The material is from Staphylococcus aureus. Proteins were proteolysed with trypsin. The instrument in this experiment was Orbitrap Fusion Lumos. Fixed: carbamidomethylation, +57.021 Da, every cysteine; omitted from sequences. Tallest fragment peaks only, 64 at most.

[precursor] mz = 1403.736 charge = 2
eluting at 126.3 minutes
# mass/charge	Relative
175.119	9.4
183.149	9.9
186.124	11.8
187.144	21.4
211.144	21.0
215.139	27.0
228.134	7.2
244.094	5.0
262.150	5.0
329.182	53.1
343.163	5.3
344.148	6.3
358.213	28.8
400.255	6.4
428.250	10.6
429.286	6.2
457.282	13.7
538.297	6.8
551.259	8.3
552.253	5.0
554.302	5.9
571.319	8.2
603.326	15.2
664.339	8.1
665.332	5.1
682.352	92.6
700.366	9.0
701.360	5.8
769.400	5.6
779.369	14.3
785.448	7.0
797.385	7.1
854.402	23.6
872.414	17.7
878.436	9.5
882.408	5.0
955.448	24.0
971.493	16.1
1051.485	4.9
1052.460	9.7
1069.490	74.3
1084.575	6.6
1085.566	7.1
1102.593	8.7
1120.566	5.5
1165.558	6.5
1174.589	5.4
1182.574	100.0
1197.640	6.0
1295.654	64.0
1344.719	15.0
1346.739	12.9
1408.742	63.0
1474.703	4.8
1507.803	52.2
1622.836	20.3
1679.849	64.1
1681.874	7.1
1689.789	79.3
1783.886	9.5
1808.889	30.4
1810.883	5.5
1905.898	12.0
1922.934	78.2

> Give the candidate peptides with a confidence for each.
TLNVPLFVNEGDVLIINTGDGSYISR
Chance of being right: 99%

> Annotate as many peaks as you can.
y1 175.12
int(PL-CO) 183.15
a2 187.14
int(PL) 211.14
b2 215.14
int(LN) 228.13
int(NE) 244.09
y2 262.15
b3 329.18
int(VNE) 343.16
int(PLF) 358.21
a4 400.26
b4 428.25
int(VPLF) 457.28
y4 538.30
int(PLFVN) 571.32
y6-H2O 664.34
y6 682.35
int(PLFVNE) 700.37
y7-H2O 779.37
b7 785.45
y7 797.39
y8 854.40
y9 955.45
y10-H2O 1051.49
y10-NH3 1052.46
y10 1069.49
y11 1182.57
y12 1295.65
y13 1408.74
y14 1507.80
y15 1622.84
y16 1679.85
y17 1808.89
y18 1922.93

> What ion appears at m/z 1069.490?
m/z 1069.490 represents y10, namely the last 10 residues (NTGDGSYISR), charge 1+.

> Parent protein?
Elongation factor P (efp, P64038), residues 159 to 184.

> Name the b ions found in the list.
b2, b3, b4 and b7.

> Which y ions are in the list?
y1, y2, y4, y6, y7, y8, y9, y10, y11, y12, y13, y14, y15, y16, y17 and y18.